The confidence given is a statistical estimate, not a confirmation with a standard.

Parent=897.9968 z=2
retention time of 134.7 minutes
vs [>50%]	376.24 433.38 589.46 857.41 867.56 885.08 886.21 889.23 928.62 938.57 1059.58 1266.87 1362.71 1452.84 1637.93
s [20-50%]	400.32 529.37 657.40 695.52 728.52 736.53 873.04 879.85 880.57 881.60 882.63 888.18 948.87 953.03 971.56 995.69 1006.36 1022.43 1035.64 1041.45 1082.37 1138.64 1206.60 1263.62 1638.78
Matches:
1. [TMT6plex]-IGEQAEAMFGVGK[TMT6plex] - 0.99
Modified residues: a TMT 6/10/11-plex tag on the N-terminus and a TMT 6/10/11-plex tag on K13
Elemental formula: C74[13C]8H133N17[15N]2O23S
Calculated mass: 1793.9752 Da
Explained intensity: 58%
Bonds covered: 12 of 12
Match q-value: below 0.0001
Protein's organism: Homo sapiens
Order not shown by the fragments: none
Ions assigned: 376.24 y1, 433.38 y2, 589.46 y4, 736.53 y5, 867.56 y6, 938.57 y7, 1138.64 y9, 1266.87 y10, 1452.84 y12, 400.32 b2, 529.37 b3, 657.40 b4, 728.52 b5, 857.41 b6, 928.62 b7, 1059.58 b8, 1206.60 b9, 1263.62 b10, 1362.71 b11, 889.23 precursor-H2O++

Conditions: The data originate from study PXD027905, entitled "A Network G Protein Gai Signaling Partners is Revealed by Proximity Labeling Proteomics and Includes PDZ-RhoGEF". Sample from Homo sapiens. Proteins were subjected to digestion with trypsin. Note that the data were acquired on Orbitrap Fusion with CID fragmentation. Fragments were measured at unit resolution, so match them within 0.5 m/z.